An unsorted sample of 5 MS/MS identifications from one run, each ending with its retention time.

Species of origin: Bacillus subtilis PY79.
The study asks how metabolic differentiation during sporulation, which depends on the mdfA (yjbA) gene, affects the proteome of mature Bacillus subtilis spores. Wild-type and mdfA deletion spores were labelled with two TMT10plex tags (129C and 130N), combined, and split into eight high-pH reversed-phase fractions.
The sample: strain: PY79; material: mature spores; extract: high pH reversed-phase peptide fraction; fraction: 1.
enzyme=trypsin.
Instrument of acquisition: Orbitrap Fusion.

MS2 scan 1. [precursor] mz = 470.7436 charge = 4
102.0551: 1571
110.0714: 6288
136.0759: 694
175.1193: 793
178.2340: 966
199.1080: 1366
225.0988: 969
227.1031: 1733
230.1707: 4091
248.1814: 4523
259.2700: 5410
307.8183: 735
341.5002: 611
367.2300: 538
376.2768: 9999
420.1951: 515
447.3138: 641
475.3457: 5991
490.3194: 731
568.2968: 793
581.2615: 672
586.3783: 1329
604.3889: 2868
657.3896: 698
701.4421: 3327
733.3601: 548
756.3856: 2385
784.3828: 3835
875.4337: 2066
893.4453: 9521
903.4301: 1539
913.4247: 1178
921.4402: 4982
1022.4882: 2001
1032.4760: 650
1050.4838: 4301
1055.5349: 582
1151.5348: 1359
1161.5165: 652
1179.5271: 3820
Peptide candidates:
1. (tmt)-HSDSQHEEPEVK(tmt) | firm, 99%
Peaks accounted for: 102.0551 is immonium E | 110.0714 is immonium H | 199.1080 is internal EP-CO | 227.1031 is internal EP | 230.1707 is cleaved tag | 307.8183 is b6+++ | 367.2300 is b1 | 376.2768 is y1 | 475.3457 is y2 | 581.2615 is b8-H2O++ | 586.3783 is y3-H2O | 604.3889 is y3 | 701.4421 is y4 | 756.3856 is a5 | 784.3828 is b5 | 893.4453 is a6 | 903.4301 is b6-H2O | 921.4402 is b6 | 1022.4882 is a7 | 1032.4760 is b7-H2O | 1050.4838 is b7 | 1151.5348 is a8 | 1161.5165 is b8-H2O | 1179.5271 is b8
Recorded at 11.0 min

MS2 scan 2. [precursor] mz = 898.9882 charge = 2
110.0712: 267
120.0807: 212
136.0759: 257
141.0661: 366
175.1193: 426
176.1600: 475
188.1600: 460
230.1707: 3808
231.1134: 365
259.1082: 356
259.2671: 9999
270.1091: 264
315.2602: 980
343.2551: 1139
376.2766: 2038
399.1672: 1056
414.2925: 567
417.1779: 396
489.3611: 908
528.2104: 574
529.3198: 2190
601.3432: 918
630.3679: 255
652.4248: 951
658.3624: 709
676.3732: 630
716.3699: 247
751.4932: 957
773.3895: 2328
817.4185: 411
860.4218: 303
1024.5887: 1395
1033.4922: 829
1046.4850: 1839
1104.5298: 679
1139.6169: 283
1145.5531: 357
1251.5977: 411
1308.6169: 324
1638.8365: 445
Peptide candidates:
1. (tmt)-LADEN(deam)SADVYLK(tmt) | firm, 99%
Peaks accounted for: 136.0759 is immonium Y | 230.1707 is cleaved tag | 315.2602 is a1 | 343.2551 is b1 | 376.2766 is y1 | 414.2925 is b2 | 489.3611 is y2 | 529.3198 is b3 | 630.3679 is a4 | 652.4248 is y3 | 658.3624 is b4 | 751.4932 is y4 | 773.3895 is b5 | 860.4218 is b6 | 1024.5887 is y7 | 1046.4850 is b8 | 1139.6169 is y8 | 1145.5531 is b9 | 1308.6169 is b10
Recorded at 60.2 min

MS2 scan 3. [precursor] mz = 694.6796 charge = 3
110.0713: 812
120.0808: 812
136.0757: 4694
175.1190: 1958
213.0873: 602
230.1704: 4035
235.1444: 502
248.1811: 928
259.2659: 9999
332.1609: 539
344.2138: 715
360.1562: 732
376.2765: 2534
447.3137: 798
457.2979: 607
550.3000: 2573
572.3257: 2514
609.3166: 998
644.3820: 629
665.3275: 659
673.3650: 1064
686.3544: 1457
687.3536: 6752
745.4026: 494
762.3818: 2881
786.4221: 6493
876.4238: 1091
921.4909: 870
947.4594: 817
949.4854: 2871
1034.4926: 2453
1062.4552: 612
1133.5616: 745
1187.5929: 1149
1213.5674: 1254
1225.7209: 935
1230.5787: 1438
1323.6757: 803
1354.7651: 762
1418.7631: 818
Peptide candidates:
1. (tmt)-NIDN(deam)VYVSANPDFVER | firm, 99%
Peaks accounted for: 120.0808 is immonium F | 136.0757 is immonium Y | 175.1190 is y1 | 213.0873 is internal PD | 230.1704 is cleaved tag | 344.2138 is b1 | 360.1562 is internal PDF | 457.2979 is b2 | 550.3000 is y4 | 572.3257 is b3 | 665.3275 is y5 | 687.3536 is b4 | 762.3818 is y6 | 786.4221 is b5 | 876.4238 is y7 | 921.4909 is a6 | 947.4594 is y8 | 949.4854 is b6 | 1034.4926 is y9 | 1133.5616 is y10
Recorded at 63.0 min

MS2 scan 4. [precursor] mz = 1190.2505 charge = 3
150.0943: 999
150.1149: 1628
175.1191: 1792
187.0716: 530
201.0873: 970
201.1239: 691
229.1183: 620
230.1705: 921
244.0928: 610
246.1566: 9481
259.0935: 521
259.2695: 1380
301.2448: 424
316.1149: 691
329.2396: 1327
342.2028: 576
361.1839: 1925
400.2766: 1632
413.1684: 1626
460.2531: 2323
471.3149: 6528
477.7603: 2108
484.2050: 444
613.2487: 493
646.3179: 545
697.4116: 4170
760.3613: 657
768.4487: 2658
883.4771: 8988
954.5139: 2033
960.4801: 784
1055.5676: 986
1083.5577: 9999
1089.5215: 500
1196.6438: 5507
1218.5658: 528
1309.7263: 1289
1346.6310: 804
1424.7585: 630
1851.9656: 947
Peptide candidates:
1. (tmt)-VAAPEADAELIDLDQAIEEGAEESLNADVN(deam)AR | firm, 99%
Peaks accounted for: 175.1191 is y1 | 187.0716 is internal AD | 201.0873 is internal EA | 201.1239 is internal SL | 229.1183 is internal ID | 230.1705 is cleaved tag | 244.0928 is internal DQ | 246.1566 is y2 | 259.0935 is internal EE | 301.2448 is a1 | 316.1149 is internal EAD | 329.2396 is b1 | 342.2028 is internal LID | 361.1839 is y3 | 400.2766 is b2 | 413.1684 is internal PEAD | 460.2531 is y4 | 471.3149 is b3 | 484.2050 is internal PEADA | 613.2487 is internal PEADAE | 646.3179 is y6 | 697.4116 is b5 | 760.3613 is y7 | 768.4487 is b6 | 883.4771 is b7 | 954.5139 is b8 | 960.4801 is y9 | 1055.5676 is a9 | 1083.5577 is b9 | 1089.5215 is y10 | 1196.6438 is b10 | 1218.5658 is y11 | 1309.7263 is b11 | 1346.6310 is y13 | 1424.7585 is b12 | 1851.9656 is b16
Recorded at 111.6 min

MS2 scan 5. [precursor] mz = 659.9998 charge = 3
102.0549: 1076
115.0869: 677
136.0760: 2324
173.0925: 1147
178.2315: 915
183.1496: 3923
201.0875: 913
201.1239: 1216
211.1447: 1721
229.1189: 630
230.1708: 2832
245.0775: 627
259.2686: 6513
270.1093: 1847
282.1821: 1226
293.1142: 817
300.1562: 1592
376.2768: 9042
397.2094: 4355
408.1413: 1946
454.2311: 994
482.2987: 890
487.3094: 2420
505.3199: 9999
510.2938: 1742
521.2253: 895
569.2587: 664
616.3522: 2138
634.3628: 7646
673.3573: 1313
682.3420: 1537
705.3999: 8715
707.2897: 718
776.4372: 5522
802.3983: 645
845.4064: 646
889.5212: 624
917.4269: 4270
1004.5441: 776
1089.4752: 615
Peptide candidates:
1. GDPIADLYEDIAAEEK(tmt) | firm, 99%
Peaks accounted for: 102.0549 is immonium E | 136.0760 is immonium Y | 173.0925 is internal AE-CO | 183.1496 is internal PI-CO | 201.0875 is internal AE | 201.1239 is internal DL-CO | 211.1447 is internal PI | 229.1189 is internal DL | 230.1708 is cleaved tag | 245.0775 is internal ED | 270.1093 is b3 | 282.1821 is internal PIA | 293.1142 is internal YE | 300.1562 is internal IAD | 376.2768 is y1 | 397.2094 is internal DPIA | 408.1413 is internal YED | 454.2311 is b5 | 487.3094 is y2-H2O | 505.3199 is y2 | 510.2938 is internal PIADL | 521.2253 is internal DLYE | 569.2587 is b6 | 616.3522 is y3-H2O | 634.3628 is y3 | 673.3573 is internal PIADLY | 682.3420 is b7 | 705.3999 is y4 | 776.4372 is y5 | 845.4064 is b8 | 889.5212 is y6 | 1004.5441 is y7 | 1089.4752 is b10
Recorded at 94.9 min